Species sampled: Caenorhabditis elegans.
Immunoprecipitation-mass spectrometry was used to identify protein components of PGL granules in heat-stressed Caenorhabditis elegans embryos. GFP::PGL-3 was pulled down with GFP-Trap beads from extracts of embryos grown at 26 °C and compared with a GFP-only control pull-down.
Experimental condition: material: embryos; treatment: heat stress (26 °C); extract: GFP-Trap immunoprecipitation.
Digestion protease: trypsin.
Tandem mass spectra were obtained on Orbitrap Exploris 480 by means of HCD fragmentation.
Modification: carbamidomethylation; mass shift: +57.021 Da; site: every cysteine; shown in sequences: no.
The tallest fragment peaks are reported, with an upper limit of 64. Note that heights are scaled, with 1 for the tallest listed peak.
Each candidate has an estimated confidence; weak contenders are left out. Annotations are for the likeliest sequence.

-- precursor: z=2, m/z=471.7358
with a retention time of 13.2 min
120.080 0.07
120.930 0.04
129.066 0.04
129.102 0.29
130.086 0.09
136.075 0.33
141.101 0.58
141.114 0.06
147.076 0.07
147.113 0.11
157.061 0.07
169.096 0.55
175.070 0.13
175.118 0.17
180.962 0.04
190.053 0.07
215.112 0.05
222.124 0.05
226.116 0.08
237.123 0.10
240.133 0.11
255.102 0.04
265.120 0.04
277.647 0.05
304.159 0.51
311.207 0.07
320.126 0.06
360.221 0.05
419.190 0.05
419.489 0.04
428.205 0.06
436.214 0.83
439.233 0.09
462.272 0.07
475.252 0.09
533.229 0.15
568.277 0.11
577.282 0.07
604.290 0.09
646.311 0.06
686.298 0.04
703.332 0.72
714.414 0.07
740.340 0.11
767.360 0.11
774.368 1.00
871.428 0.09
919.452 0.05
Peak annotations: 129.066 internal AG, 141.101 a2, 169.096 b2, 175.118 y1, 222.124 b3-H2O, 226.116 internal PAG, 240.133 b3, 304.159 y2, 419.190 y3, 436.214 y8++, 533.229 y4, 646.311 y5, 703.332 y6, 774.368 y7, 871.428 y8
Sequence: APAGLNDER
Assignment confidence: firm, 99%
Alternative assignments: none close
Mods: none
Formula: C38H63N13O15
Calculated mass: 941.4567 Da
Precursor error: +0.4 ppm
Backbone bonds with an ion: 8 of 8
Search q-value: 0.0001
Source protein: NUC153 domain-containing protein (CELE_F58B3.4, Q20969)
Organism: Caenorhabditis elegans
Measured neutral mass: 941.457 Da
Order taken from the database: none